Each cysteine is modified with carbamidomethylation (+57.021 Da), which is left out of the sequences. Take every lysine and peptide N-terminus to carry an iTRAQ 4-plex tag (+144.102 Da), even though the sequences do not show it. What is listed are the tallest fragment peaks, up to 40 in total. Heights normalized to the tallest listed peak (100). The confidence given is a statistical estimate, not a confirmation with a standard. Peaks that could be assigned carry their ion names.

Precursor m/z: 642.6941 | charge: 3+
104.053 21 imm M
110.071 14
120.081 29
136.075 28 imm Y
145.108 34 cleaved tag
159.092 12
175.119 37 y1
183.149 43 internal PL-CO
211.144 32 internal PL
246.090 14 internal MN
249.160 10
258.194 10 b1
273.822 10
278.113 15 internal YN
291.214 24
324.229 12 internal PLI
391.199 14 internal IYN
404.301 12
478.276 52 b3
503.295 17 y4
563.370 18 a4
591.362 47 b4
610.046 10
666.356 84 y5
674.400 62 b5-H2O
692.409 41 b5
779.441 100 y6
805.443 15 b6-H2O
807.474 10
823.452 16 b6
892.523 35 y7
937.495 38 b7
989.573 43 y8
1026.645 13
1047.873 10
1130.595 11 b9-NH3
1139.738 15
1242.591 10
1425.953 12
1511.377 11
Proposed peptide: LYGLTMNPLIYNITR, 0.99
Precursor mass error: +2.0 ppm; Matched intensity: 81%; Backbone bonds with an ion: 11 of 14; Source protein: Protein PHTF1 (Phtf1, Q9QZ09); Position in protein: 721-735; Organism: Mus musculus; Observed mass: 1925.060 Da; Residues whose order the peaks leave open: Y2-G3, N12-T14

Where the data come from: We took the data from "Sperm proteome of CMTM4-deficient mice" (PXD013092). The sample material stems from Mus musculus. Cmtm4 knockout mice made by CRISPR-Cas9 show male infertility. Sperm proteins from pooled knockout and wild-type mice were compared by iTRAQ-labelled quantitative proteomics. Experimental condition: material: sperm; itraq mix: Cmtm4 knockout and wild type. Protease used: trypsin. MS instrument: Q Exactive.